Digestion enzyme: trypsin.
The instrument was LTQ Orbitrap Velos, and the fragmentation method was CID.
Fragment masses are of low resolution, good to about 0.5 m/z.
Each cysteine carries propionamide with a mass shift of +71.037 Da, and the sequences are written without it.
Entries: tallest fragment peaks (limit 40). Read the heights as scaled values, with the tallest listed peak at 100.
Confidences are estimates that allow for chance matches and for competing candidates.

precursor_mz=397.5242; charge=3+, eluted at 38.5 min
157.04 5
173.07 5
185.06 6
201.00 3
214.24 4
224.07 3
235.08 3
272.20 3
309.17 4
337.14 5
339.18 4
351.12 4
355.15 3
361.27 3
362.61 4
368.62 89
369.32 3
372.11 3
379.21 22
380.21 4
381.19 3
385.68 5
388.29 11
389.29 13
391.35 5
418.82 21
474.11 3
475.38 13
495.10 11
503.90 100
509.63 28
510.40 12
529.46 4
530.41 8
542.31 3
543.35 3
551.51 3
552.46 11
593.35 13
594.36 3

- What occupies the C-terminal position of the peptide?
  Arginine [R].

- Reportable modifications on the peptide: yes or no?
  No.

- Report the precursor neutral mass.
  First m/z − 1.00728, then × 3: 1189.551 Da.

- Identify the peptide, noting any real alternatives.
  #1 SPGIFFDHDR | 0.99

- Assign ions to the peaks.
  y4 542.31
y6++ +FF 418.82
y7++ +I 475.38
y8++ +G 503.90
y9++ +P 552.46
y9+++ 368.62
b2 +SP 185.06
b4 +GI 355.15
b3-H2O 224.07